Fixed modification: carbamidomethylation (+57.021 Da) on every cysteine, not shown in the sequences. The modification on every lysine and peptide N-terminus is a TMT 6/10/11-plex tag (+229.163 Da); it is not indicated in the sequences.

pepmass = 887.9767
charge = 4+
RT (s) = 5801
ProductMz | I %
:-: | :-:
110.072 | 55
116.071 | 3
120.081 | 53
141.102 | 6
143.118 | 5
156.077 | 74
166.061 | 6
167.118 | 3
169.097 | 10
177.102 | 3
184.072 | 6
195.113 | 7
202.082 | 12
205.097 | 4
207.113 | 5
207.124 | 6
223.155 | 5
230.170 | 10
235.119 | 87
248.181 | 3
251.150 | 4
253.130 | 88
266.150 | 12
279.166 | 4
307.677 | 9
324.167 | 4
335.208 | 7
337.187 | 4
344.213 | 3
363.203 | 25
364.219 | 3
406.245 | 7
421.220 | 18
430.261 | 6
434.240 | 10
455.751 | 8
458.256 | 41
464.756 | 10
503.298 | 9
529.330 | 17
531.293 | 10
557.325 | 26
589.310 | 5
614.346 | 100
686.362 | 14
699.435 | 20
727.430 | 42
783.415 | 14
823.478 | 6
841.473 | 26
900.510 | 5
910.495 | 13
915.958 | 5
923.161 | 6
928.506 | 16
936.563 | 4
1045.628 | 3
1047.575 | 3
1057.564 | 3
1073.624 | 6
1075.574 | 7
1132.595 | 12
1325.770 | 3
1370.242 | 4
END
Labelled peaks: y(1) +H 156.077; y(2) +P 253.130; y(3) +A 324.167; y(4) +P 421.220; y(6) +PA 589.310; y(7) +P 686.362; y(8) +P 783.415; b(2) +GG 344.213; b(3) +N 458.256; b(4) +V 557.325; b(5) +G 614.346; b(6) +I 727.430; b(7) +N 841.473; b(8) +S 928.506; b(9) +F 1075.574; b(10) +G 1132.595; b(17) 2+ 915.958; y(2)-H2O 235.119; b(8)-H2O 910.495; b(9)-H2O 1057.564; a(3) 430.261; a(4) 529.330; a(6) 699.435; a(8) 900.510; a(9) 1047.575; int. PA-CO 141.102; int. PP-CO 167.118; int. PA 169.097; int. FG-CO 177.102; int. NS-H2O 184.072; int. PP 195.113; int. NS 202.082; int. FG 205.097; int. HI-CO 223.155; int. HI 251.150; int. PPA 266.150; int. PAPA 337.187; int. PPPA 363.203; int. PPAPA 434.240; int. PPPAPA 531.293; H immonium 110.072; F immonium 120.081; intact tag 230.170
First choice: GGNVGINSFGFGGSNVHIILRPNTQPPPAPAPH - 99%
Modifications: only the fixed ones; Molecular formula: C157[13C]4H247N46[15N]O44; Precursor error: +3.9 ppm; Share of listed intensity explained: 88%; Protein: Fatty acid synthase (FASN, P49327); Position in protein: 385-417; Species: Homo sapiens; Observed mass: 3547.878 Da; Order not fixed by the main ion series: G1-G2, F11-H17, I18-Q25, P28-A29

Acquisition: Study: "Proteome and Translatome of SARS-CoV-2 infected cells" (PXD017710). The sample originates from Homo sapiens. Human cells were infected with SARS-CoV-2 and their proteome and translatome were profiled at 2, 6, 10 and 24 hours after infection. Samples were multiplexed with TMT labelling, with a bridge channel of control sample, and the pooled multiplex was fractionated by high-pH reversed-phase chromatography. Recorded for this sample: run type: fraction series; material: cells; fraction: 8. Proteolysis: trypsin. These are HCD spectra acquired on Q Exactive HF.